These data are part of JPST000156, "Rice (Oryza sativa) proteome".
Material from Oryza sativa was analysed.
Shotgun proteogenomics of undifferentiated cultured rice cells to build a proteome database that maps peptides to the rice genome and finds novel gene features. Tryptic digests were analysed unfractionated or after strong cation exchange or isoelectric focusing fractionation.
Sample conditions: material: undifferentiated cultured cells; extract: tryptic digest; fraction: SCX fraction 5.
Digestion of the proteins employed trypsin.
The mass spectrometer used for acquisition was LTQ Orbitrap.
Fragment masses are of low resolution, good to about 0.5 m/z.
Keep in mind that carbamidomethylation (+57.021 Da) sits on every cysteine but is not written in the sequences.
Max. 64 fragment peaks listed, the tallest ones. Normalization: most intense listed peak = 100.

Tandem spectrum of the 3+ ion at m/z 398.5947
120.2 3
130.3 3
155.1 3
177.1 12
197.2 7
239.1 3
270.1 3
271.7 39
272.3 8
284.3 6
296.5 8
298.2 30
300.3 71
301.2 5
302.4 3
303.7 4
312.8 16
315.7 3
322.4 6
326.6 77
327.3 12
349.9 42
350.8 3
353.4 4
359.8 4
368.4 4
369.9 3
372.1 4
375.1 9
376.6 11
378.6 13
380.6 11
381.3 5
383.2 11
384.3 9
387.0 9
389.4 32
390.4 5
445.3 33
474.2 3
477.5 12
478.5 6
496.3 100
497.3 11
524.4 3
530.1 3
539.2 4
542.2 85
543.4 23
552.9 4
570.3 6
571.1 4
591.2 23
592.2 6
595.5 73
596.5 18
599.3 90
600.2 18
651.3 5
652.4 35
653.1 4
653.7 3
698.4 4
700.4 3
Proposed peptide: RLILVGPPGSGK
Confidence in the match: 0.99
Also possible: n/a
PTMs: none; Calculated mass: 1192.7292 Da; Mass error: +27.7 ppm; Source protein: Adenylate kinase 4 (ADK-B, Q08480); Protein's organism: Oryza sativa; Precursor neutral mass: 1192.762 Da
Ion assignments:
270.1 b2
271.7 y6 2+
298.2 b5 2+
300.3 y7 2+
326.6 b6 2+
349.9 y8 2+
375.1 b7 2+
383.2 b3
445.3 y5
496.3 b4
497.3 b4 isotope
542.2 y6
543.4 y6 isotope
595.5 b5
596.5 b5 isotope
599.3 y7
600.2 y7 isotope
652.4 b6
698.4 y8